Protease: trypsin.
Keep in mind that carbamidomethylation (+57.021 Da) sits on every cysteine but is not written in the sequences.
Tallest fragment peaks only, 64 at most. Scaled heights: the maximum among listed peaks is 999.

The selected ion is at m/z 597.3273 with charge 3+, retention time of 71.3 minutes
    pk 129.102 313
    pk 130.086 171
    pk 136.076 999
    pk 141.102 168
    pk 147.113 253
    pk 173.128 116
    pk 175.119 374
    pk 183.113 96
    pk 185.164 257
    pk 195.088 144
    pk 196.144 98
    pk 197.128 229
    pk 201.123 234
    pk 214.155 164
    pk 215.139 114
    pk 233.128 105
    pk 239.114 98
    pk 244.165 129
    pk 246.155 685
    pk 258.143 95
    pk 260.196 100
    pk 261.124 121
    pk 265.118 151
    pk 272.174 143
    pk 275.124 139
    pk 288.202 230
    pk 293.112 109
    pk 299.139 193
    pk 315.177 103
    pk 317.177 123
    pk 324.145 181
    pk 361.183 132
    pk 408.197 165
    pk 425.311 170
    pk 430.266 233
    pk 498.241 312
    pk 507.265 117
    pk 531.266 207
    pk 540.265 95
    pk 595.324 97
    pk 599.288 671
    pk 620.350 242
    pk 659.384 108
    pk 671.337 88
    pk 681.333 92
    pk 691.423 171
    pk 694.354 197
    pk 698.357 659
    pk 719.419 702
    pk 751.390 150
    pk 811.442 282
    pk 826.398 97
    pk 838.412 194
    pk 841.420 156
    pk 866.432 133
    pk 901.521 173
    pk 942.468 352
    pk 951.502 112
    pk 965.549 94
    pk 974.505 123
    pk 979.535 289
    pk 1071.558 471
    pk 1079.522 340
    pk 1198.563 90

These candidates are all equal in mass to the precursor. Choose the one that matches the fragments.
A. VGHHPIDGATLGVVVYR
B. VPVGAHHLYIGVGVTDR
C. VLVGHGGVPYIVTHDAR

Chosen: C (VLVGHGGVPYIVTHDAR). Matches (b and y ions) = 1 for A, 5 for B and 12 for C.

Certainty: 0.98
Peak annotations:
136.076,imm(Y)
719.419,b_8+
246.155,y_2+
599.288,y_5+
698.357,y_6+
1071.558,y_9+
175.119,y_1+
498.241,y_4+
979.535,b_10+
811.442,y_7+
185.164,a_2+
620.350,b_7+
201.123,int. VT
197.128,int. VP
691.423,a_8+
195.088,int. GH
361.183,y_3+
974.505,y_8+
261.124,int. PY
173.128,int. VT-CO
233.128,int. PY-CO
239.114,int. TH
183.113,int. VT-H2O
681.333,y_6-NH3+